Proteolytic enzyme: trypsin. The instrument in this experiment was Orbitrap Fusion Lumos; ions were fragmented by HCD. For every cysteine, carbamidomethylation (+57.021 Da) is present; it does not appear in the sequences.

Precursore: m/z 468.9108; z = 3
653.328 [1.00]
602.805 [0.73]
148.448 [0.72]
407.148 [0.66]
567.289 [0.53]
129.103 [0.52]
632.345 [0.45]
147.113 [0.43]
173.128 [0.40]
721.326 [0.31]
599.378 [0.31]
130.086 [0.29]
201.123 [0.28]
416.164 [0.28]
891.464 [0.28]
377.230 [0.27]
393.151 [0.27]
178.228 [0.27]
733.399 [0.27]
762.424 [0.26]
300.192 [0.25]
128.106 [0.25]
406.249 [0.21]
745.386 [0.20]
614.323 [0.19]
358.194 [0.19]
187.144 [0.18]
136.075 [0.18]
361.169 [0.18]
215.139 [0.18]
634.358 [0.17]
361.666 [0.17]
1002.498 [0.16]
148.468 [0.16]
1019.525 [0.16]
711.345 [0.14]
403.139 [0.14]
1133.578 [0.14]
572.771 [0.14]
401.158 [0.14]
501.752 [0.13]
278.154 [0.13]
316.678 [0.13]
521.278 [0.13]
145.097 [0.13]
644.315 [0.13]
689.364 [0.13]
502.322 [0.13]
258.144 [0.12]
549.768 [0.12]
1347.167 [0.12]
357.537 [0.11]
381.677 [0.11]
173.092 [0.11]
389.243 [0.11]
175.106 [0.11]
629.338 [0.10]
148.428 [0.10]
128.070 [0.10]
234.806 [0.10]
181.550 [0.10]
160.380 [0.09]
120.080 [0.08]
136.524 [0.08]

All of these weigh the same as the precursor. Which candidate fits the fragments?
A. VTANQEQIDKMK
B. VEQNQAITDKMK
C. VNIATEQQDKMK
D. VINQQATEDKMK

Chosen: A (VTANQEQIDKMK). Series b and y, matched ions: 13 for A, 5 for B, 5 for C and 5 for D.

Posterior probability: 0.99
Matched peaks:
m/z 147.11: y1
m/z 278.15: y2
m/z 406.25: y3
m/z 521.28: y4
m/z 634.36: y5
m/z 762.42: y6
m/z 891.46: y7
m/z 1019.53: y8
m/z 1133.58: y9
m/z 567.29: y9++
m/z 602.81: y10++
m/z 653.33: y11++
m/z 201.12: b2
m/z 129.10: y1-H2O
m/z 130.09: y1-NH3
m/z 745.39: y6-NH3
m/z 1002.50: y8-NH3
m/z 501.75: y8-NH3++
m/z 644.32: y11-H2O++
m/z 173.13: a2